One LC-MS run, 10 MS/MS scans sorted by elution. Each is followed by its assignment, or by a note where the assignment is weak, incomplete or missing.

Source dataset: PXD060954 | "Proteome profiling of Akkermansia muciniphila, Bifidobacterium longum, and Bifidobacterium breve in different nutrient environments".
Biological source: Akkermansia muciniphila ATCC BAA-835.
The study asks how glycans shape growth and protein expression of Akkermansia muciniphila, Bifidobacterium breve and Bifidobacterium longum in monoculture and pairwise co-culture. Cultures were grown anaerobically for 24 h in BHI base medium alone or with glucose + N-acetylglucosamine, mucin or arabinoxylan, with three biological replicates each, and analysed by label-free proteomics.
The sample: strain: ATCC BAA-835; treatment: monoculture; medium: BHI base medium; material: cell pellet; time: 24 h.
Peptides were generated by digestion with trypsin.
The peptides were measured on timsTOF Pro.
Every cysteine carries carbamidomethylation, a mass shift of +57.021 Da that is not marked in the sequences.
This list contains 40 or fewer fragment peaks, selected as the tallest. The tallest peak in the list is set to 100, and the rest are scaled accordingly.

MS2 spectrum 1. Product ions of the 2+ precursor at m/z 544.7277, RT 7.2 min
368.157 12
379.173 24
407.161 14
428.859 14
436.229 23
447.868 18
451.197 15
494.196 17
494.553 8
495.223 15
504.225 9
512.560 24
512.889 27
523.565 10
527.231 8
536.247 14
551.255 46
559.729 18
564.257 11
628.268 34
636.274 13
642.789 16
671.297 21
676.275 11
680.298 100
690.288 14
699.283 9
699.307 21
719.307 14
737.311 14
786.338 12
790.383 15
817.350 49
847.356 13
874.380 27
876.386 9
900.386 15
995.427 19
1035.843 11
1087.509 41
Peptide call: GMNSAGYGM(+15.99)GK
Certainty: 90%
Mods: oxidation on M9; Calculated mass: 1087.4427 Da; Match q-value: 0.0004; Measured neutral mass: 1087.441 Da; Stretches of unproven order: G1-M2, G6-K11
Labelled peaks: y6 = 628.268, y7 = 699.307, y8 = 786.338, y9 = 900.386

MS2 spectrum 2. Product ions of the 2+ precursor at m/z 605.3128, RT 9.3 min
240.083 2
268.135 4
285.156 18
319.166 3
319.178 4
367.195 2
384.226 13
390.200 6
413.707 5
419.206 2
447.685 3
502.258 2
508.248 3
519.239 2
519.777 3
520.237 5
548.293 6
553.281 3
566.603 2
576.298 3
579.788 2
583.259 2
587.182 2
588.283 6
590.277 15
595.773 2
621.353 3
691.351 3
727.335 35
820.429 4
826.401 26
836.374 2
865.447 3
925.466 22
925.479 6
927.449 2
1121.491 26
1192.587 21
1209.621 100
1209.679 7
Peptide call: NGLVVHAEAGDK
Certainty: 99%
Mods: none; Calculated mass: 1208.6149 Da; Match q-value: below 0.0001; Measured neutral mass: 1208.611 Da; Stretches of unproven order: G10-K12
Labelled peaks: y3 = 319.166, y4 = 390.200, y5 = 519.239, y6 = 590.277, y7 = 727.335, y8 = 826.401, y8^2+ = 413.707, y9 = 925.479, y10^2+ = 519.777, y11^2+ = 548.293, b3 = 285.156, b4 = 384.226, b8 = 820.429, b4-NH3 = 367.195, p = 1209.621

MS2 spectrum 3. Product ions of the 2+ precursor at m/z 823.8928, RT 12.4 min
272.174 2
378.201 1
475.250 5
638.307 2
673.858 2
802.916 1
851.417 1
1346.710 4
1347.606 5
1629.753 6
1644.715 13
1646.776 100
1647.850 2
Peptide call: WITEEHNVYPSSGK
Certainty: 90%
Mods: none; Calculated mass: 1645.7736 Da; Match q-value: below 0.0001; Measured neutral mass: 1645.771 Da; Stretches of unproven order: W1-I2, T3-H6, N7-V8, S11-K14
Labelled peaks: y4 = 378.201, y5 = 475.250, y6 = 638.307, y8 = 851.417, y12 = 1347.606, a2 = 272.174, p = 1646.776

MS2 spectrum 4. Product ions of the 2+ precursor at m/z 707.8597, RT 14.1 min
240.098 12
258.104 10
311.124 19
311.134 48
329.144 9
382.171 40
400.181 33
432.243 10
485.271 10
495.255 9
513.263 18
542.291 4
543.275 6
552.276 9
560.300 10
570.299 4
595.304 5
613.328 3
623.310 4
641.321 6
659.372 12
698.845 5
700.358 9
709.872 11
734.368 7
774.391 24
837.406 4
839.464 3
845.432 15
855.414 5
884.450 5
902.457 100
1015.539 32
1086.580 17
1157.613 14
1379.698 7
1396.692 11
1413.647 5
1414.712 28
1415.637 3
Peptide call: EQAALGADVQLDGK
Certainty: 99%
Mods: none; Calculated mass: 1413.7100 Da; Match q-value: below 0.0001; Measured neutral mass: 1413.705 Da; Stretches of unproven order: E1-Q2, L11-K14
Labelled peaks: y4 = 432.243, y5 = 560.300, y6 = 659.372, y7 = 774.391, y8 = 845.432, y9 = 902.457, y10 = 1015.539, y11 = 1086.580, y12 = 1157.613, b2 = 258.104, b3 = 329.144, b4 = 400.181, b5 = 513.263, b7 = 641.321, b9 = 855.414, y5-H2O = 542.291, y5-NH3 = 543.275, y9-H2O = 884.450, b2-H2O = 240.098, b3-H2O = 311.134, b4-H2O = 382.171, b5-H2O = 495.255, b6-H2O = 552.276, b7-H2O = 623.310, b9-H2O = 837.406, a5 = 485.271, a7 = 613.328, p-H2O^2+ = 698.845, p = 1414.712

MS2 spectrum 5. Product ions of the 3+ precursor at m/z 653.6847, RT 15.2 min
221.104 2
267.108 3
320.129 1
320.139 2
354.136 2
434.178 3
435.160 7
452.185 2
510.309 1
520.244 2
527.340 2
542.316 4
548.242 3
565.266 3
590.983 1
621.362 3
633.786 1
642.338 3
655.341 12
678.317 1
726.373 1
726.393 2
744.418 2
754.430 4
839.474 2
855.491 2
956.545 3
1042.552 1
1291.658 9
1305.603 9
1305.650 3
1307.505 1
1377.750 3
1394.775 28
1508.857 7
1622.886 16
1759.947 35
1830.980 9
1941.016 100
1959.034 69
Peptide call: QAHDIPVDNIISEPVRR
Certainty: 90%
Mods: none; Calculated mass: 1958.0334 Da; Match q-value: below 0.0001; Measured neutral mass: 1958.032 Da; Stretches of unproven order: P6-D8, N9-E13, P14-R17
Labelled peaks: y4 = 527.340, y9^2+ = 542.316, y12 = 1394.775, y13^2+ = 754.430, y14 = 1622.886, y15 = 1759.947, y16 = 1830.980, b4 = 452.185, b5 = 565.266, y4-NH3 = 510.309, y6-NH3 = 726.393, y7-NH3 = 839.474, y12-NH3 = 1377.750, b3-NH3 = 320.139, b4-H2O = 434.178, b4-NH3 = 435.160, b5-NH3 = 548.242, p = 1959.034

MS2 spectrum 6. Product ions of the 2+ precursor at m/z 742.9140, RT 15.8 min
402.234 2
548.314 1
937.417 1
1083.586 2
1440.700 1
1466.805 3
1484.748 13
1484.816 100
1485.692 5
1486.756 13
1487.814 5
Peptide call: GVLFRPDIANPGTK
Certainty: 60%
Alternative assignments: none of these [40%]
Measured neutral mass: 1483.813 Da
Labelled peaks: y4 = 402.234, b10 = 1083.586, p = 1484.816

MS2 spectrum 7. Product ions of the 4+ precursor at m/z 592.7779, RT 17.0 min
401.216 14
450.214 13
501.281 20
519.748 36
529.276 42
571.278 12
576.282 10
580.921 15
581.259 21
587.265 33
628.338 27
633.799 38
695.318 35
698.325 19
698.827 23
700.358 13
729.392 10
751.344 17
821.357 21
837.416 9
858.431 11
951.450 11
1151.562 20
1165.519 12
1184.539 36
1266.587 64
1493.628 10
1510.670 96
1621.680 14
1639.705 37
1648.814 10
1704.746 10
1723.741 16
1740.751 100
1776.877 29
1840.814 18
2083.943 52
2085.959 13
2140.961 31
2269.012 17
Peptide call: VGAGPFVTEDEDISNHLHSMGR
Certainty: 99%
Mods: none; Calculated mass: 2367.0914 Da; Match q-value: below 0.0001; Measured neutral mass: 2367.082 Da; Stretches of unproven order: G2-A3, P5-F6, S19-R22
Labelled peaks: y4 = 450.214, y5 = 587.265, y6 = 700.358, y7 = 837.416, y8 = 951.450, y9^2+ = 519.748, y10 = 1151.562, y10^2+ = 576.282, y11 = 1266.587, y11^2+ = 633.799, y12^2+ = 698.325, y13 = 1510.670, y14 = 1639.705, y15 = 1740.751, y15^3+ = 580.921, y18 = 2083.943, y18^3+ = 695.318, y19 = 2140.961, y21 = 2269.012, b6 = 529.276, b7 = 628.338, b8 = 729.392, b9 = 858.431, y13-NH3 = 1493.628, y14-H2O = 1621.680, y15-NH3 = 1723.741, a6 = 501.281, p^2+ = 1184.539, internal-GPFV = 401.216, y15^3+ iso1 = 581.259, y12^2+ iso1 = 698.827

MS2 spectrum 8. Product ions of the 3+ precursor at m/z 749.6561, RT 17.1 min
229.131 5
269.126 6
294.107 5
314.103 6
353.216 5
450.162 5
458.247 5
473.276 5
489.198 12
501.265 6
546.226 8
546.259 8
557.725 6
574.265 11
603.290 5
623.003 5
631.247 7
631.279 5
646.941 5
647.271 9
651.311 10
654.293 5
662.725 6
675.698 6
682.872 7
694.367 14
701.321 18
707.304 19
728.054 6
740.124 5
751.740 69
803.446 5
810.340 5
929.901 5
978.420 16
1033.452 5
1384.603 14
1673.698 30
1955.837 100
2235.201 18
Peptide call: GAYPNAGPIEWDSEMHGMER
Certainty: 90%
Mods: none; Calculated mass: 2245.9521 Da; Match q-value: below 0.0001; Measured neutral mass: 2245.946 Da; Stretches of unproven order: G1-Y3, N5-A6, P8-W11, D12-R20
Labelled peaks: y9^2+ = 546.226, y14 = 1673.698, y16^2+ = 929.901, y17 = 1955.837, y17^2+ = 978.420, b6 = 574.265, b7 = 631.279, a7 = 603.290

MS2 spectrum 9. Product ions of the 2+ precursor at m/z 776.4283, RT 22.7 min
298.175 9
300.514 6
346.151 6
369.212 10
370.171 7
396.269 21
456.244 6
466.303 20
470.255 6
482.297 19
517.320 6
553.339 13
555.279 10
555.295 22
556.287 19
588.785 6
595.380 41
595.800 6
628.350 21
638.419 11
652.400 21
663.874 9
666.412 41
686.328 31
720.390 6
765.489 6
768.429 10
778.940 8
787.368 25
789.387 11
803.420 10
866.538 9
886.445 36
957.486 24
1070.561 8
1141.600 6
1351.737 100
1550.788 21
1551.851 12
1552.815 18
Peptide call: LSPLALAVTMPAPDR
Certainty: 99%
Mods: none; Calculated mass: 1550.8490 Da; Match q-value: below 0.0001; Measured neutral mass: 1550.842 Da; Stretches of unproven order: L1-S2, P11-R15
Labelled peaks: y5 = 555.295, y6 = 686.328, y7 = 787.368, y8 = 886.445, y9 = 957.486, y10 = 1070.561, y11 = 1141.600, y13 = 1351.737, b3 = 298.175, b5 = 482.297, b6 = 595.380, b7 = 666.412, b8 = 765.489, b9 = 866.538, y3-NH3 = 370.171, a7 = 638.419, p = 1551.851, internal-SPLA = 369.212, internal-PLALA = 466.303

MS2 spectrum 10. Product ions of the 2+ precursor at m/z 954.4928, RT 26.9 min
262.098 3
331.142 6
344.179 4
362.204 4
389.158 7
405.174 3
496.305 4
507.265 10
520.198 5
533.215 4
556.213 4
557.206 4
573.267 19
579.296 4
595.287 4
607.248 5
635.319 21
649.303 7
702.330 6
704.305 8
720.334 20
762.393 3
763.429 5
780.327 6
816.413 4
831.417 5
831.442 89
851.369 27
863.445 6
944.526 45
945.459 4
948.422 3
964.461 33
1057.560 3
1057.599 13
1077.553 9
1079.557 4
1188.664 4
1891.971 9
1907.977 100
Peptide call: LSVSGDEYLEQRKDIR
Certainty: 60%
Alternative assignments: none of these [40%]
Measured neutral mass: 1906.971 Da
Labelled peaks: y7 = 944.526, y8 = 1057.599, b8 = 851.369, b9 = 964.461, p = 1907.977